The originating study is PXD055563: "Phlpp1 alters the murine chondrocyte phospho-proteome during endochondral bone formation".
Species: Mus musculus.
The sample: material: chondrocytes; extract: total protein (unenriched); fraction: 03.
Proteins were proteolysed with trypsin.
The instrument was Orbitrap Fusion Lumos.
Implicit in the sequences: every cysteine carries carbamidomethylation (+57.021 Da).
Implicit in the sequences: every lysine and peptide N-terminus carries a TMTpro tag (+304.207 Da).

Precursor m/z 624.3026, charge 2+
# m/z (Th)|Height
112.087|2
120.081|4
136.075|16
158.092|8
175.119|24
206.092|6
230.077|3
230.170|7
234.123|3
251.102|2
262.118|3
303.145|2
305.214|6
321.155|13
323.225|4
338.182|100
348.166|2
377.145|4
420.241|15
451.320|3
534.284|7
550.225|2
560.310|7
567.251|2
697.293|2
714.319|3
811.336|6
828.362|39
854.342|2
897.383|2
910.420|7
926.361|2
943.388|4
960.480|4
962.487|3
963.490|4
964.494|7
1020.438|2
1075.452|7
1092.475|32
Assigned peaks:
175.12 → y1 +R
338.18 → y2 +Y
567.25 → y5 +GGD
714.32 → y6 +F
828.36 → y7 +N
420.24 → b1 +N[Deamidated]
534.28 → b2 +N
910.42 → b6
158.09 → y1-NH3
321.16 → y2-NH3
550.23 → y5-NH3
697.29 → y6-NH3
811.34 → y7-NH3
230.08 → int GGD
234.12 → int NF-CO
262.12 → int NF
377.15 → int FGGD
112.09 → immonium R-NH3
120.08 → immonium F
136.08 → immonium Y
305.21 → cleaved tag
Candidate sequences: {"N[Deamidated]NFGGDYR": "99%"}
Modifications: deamidation on N1 | Molecular formula: C48[13C]7H79N13[15N]2O18 | Bonds covered: 5 of 7 | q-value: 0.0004 | Species: Mus musculus | Order taken from the database: G4-D6